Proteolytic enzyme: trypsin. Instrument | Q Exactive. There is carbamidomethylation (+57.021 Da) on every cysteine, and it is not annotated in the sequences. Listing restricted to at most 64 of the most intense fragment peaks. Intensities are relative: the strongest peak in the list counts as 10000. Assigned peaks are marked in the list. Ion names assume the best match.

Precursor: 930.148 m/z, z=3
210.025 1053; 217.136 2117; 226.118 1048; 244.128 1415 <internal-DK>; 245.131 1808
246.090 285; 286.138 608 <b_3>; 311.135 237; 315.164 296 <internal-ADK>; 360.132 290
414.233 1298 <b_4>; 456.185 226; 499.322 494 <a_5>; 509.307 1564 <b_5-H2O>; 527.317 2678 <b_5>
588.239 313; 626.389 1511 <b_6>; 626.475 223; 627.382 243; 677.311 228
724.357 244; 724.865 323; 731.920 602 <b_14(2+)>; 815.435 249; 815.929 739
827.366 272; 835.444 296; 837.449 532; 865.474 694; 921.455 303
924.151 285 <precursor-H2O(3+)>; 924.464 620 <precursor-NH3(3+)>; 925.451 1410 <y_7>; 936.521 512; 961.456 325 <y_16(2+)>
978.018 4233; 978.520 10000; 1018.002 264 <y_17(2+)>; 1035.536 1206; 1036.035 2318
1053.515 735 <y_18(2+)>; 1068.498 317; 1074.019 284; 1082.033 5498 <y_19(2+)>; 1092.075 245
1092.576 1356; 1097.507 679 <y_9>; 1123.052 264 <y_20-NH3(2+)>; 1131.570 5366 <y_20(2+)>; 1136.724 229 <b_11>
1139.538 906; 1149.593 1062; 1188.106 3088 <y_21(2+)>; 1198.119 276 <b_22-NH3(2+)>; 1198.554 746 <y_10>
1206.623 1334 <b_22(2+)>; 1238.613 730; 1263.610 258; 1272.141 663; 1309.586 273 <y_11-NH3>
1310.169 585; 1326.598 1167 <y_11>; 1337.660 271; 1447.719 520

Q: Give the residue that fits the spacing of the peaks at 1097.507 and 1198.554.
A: The peaks are 101.047 apart, matching threonine (T) with residue mass 101.048.

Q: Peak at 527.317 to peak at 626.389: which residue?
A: The interval measures 99.072 and matches valine (V), residue mass 99.068.

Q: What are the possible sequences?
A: VADKLVGALRLPNDQTGDCQLFTTR [99%]

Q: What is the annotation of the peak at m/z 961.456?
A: For m/z 961.456, the assignment is y_16(2+): the last 16 residues (RLPNDQTGDCQLFTTR), charge 2+.

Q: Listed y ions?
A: y7, y9, y10, y11, y16, y17, y18, y19, y20 and y21.